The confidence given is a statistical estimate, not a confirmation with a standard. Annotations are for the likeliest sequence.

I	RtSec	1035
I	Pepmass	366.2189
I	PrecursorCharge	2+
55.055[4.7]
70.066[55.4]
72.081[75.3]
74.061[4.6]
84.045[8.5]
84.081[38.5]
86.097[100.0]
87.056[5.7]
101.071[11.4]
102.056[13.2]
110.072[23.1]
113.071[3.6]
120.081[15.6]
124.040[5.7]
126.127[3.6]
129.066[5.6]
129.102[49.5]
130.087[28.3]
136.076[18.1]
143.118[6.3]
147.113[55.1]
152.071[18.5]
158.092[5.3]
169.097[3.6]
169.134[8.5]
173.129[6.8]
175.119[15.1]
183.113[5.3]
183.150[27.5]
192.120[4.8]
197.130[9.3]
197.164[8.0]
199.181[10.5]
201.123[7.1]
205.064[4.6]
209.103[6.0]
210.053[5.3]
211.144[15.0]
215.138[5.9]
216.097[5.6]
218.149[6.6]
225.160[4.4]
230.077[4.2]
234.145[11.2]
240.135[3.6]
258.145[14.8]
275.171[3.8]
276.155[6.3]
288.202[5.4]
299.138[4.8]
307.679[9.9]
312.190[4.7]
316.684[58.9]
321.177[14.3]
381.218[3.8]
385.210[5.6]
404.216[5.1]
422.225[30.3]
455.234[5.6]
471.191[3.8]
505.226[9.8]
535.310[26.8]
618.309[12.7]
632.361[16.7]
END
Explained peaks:
147.113 y1 +K
234.145 y2 +S
321.177 y3 +S
422.225 y4 +T
535.310 y5 +L
632.361 y6 +P
316.684 y6^2
197.130 b2 +VP
129.102 y1-H2O
130.087 y1-NH3
404.216 y4-H2O
307.679 y6-H2O^2
169.134 a2
183.150 PL-CO internal
211.144 PL internal
215.138 LT internal
312.190 PLT internal
70.066 imm. P
72.081 imm. V
74.061 imm. T
84.081 imm. K-NH3
86.097 imm. L/I
Candidate peptides:
1. VPLTSSK (99%)
Modified residues: none
Molecular formula: C32H58N8O11
Explained intensity: 67%
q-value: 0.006
Order not fixed by the main ion series: none

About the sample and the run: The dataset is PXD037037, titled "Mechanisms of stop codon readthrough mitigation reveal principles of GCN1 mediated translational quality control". The study covers Caenorhabditis elegans and Homo sapiens. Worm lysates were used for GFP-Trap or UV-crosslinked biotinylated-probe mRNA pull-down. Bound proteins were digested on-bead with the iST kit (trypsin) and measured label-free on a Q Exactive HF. The digest was prepared with trypsin. Spectra from Q Exactive HF, fragmentation method HCD.